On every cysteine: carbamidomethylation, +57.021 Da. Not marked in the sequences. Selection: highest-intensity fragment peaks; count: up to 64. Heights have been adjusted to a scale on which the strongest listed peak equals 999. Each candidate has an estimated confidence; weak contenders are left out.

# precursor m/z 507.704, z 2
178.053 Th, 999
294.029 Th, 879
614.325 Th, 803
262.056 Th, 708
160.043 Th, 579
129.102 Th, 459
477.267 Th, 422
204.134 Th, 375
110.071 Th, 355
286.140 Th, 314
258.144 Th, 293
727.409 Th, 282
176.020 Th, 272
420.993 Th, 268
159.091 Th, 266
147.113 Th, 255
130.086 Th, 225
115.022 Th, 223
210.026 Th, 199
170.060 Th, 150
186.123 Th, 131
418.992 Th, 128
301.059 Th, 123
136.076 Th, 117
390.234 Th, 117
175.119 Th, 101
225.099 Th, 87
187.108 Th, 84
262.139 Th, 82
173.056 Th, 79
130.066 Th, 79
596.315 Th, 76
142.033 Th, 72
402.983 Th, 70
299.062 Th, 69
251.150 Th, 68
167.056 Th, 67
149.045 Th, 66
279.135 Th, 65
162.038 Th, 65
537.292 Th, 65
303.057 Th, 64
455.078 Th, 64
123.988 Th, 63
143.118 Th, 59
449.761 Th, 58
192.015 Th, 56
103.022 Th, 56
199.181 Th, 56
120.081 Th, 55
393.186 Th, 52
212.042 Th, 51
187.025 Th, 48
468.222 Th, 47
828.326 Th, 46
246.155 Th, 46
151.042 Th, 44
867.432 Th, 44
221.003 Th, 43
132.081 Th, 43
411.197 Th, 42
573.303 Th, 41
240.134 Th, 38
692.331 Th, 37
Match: WCDAGYDK (good, 90%)
Explained intensity: 13%
Bond coverage: 3 of 7
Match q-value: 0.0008
Measured neutral mass: 1013.393 Da
Order not fixed by the main ion series: C2-Y6
Annotated peaks: 129.10 -> y(1)-H2O, 130.09 -> y(1)-NH3, 136.08 -> immonium Y, 147.11 -> y(1), 159.09 -> immonium W, 262.14 -> y(2), 828.33 -> y(7)

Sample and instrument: Digestion was done with trypsin. The experiment used Orbitrap Fusion as its mass spectrometer. Fragment peaks have been charge-reduced to 1+ wherever their charge could be determined.